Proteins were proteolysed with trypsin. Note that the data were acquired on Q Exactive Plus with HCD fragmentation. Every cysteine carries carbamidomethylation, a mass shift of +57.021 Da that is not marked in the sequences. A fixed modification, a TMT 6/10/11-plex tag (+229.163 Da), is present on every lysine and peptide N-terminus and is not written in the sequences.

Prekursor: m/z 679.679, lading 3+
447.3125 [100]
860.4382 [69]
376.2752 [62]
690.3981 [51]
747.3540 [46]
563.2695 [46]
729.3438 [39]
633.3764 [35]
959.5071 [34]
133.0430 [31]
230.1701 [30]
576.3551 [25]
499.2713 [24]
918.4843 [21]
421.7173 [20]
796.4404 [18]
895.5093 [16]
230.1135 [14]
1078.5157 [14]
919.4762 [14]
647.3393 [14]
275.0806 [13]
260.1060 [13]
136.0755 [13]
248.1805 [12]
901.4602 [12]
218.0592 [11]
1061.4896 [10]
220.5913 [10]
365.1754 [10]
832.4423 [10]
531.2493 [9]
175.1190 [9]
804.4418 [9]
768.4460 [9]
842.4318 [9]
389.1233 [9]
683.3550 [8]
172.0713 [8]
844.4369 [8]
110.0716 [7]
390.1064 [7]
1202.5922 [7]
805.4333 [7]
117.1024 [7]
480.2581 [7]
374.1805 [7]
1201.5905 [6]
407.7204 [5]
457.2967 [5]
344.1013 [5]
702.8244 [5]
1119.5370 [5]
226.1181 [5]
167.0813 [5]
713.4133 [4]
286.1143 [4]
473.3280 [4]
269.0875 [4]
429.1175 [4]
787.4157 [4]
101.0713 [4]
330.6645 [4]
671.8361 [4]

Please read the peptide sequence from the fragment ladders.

Precursor neutral mass is 2036.015 Da (m/z 679.679, charge state 3+).

In the y series, reading runs from the C-terminus and begins at water plus a proton (19.018):
y1 376.2752: +357.2574 = K(+229.16)
y2 447.3125: +71.0373 = A
y3 576.3551: +129.0426 = E
y4 633.3764: +57.0213 = G
y5 690.3981: +57.0217 = G
y6 804.4418: +114.0437 = N
y? 918.4843: +114.0425 = tentatively N, or G + G
y? 1078.5157: +160.0314 = C(+57.02)
Between the last y ion and the whole peptide (MH+): 958.51 = residues not identified by this step

The b-ion series, read from the N-terminus, with a start of 1.007 (one proton):
b? 563.2695: +562.2622 = a gap, perhaps M(+15.99) + W, after taking off the terminal +229.16
b? 747.3540: +184.0845 = a gap, perhaps P + S
b? 860.4382: +113.0842 = L/I
b? 959.5071: +99.0689 = V
b? 1119.5370: +160.0299 = C(+57.02)

Result: <gap 562.2622><gap 184.0845>LVC<gap 114.0425>NGGEAK, incomplete where a mass is shown. L is written for L/I.

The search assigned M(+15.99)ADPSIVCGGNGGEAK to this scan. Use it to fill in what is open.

Gap 562.2622 -> (+229.16)-M(+15.99)AD (562.262)
Gap 184.0845 -> PS (184.085)
Gap 114.0425 -> GG (114.043)
Peptide mass: 2036.007 Da (calculated).

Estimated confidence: 99%
Annotation:
376.28,y_1
447.31,y_2
576.36,y_3
633.38,y_4
690.40,y_5
804.44,y_6
918.48,y_8
1078.52,y_9
563.27,b_3
747.35,b_5
860.44,b_6
959.51,b_7
1119.54,b_8
787.42,y_6-NH3
844.44,y_7-NH3
901.46,y_8-NH3
1061.49,y_9-NH3
531.25,y_9-NH3^2
499.27,b_3-CH4SO
683.36,b_5-CH4SO
729.34,b_5-H2O
796.44,b_6-CH4SO
842.43,b_6-H2O
895.51,b_7-CH4SO
832.44,a_6
172.07,int(GN)
218.06,int(CG)
260.11,int(VC)
275.08,int(CGG)
286.11,int(GGNG)
389.12,int(CGGN)
133.04,imm(C(cam))
230.17,tag ion